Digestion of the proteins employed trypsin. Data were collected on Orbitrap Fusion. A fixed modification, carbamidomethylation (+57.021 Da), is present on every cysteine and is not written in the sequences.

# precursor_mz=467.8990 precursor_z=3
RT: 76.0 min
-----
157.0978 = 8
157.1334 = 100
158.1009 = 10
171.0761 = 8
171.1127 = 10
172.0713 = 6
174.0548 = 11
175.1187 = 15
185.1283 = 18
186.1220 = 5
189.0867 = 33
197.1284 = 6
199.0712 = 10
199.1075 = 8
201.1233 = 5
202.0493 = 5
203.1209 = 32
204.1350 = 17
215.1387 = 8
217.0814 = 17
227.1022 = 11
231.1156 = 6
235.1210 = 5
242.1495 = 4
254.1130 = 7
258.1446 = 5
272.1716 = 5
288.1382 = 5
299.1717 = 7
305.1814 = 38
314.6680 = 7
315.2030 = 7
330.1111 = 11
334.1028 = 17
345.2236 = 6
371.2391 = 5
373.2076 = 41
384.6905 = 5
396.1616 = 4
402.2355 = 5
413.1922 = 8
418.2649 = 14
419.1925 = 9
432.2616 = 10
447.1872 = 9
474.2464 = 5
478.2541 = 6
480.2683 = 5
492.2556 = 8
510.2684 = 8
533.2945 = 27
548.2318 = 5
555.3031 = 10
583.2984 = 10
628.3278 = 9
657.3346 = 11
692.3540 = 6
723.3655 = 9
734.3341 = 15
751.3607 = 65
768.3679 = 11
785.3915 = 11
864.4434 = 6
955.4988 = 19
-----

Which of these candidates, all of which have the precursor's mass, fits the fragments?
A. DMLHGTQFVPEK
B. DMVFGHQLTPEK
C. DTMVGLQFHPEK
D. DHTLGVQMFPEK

DTMVGLQFHPEK, choice C.

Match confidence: 0.99
Peaks accounted for: 189.09 a2, 199.07 b2-H2O, 217.08 b2, 258.14 y2-H2O, 288.14 internal MVG, 299.17 internal GLQ, 330.11 b3-H2O, 373.21 y3, 384.69 y6-NH3^2, 413.19 internal QFH, 419.19 a4, 447.19 b4, 478.25 y8^2, 492.26 y4-H2O, 510.27 y4, 657.33 y5, 768.37 y6-NH3, 785.39 y6, 955.50 y8